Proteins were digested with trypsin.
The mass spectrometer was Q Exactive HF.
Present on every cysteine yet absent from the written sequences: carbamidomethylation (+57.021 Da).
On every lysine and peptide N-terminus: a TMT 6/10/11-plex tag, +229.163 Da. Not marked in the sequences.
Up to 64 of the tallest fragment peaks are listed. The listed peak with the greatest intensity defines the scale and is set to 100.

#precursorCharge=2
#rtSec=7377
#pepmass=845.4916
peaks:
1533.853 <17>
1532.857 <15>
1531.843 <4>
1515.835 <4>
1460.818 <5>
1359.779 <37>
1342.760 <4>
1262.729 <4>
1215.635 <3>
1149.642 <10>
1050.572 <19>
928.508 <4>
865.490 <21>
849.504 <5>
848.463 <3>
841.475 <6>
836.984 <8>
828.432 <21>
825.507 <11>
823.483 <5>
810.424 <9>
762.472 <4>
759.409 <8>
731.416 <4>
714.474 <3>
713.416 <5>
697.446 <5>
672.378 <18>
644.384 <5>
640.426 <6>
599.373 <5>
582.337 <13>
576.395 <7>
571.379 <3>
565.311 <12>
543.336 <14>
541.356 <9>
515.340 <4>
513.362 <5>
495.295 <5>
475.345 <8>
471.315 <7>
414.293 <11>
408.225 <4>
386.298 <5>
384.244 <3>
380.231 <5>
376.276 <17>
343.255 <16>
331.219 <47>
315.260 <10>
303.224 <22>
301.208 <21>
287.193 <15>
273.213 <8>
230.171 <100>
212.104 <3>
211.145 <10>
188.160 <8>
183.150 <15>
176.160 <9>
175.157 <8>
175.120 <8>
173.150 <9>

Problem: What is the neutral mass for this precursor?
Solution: From (m/z − 1.00728) × 2 we get 1688.969 Da.

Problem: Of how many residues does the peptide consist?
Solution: 10 amino acid residues.

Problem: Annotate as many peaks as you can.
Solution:
y1: 376.276
y2: 475.345
y3: 576.395
y4: 762.472
y5: 849.504
b1: 343.255
b2: 471.315
b3: 599.373
b4: 713.416
b5: 841.475
b6: 928.508
b8: 1215.635
a1: 315.260
a3: 571.379
precursor-NH3(2+): 836.984
cleaved tag: 230.171

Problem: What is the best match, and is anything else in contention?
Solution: LQQNQSWTVK [0.99]

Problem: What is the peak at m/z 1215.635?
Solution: At m/z 1215.635: b8, corresponding to the first 8 residues (LQQNQSWT), charge 1+.

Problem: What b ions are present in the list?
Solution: b1, b2, b3, b4, b5, b6 and b8.

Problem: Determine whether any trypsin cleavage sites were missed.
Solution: No site was missed.

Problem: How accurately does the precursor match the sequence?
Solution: Calculated m/z: 845.4881; error: +4.2 ppm.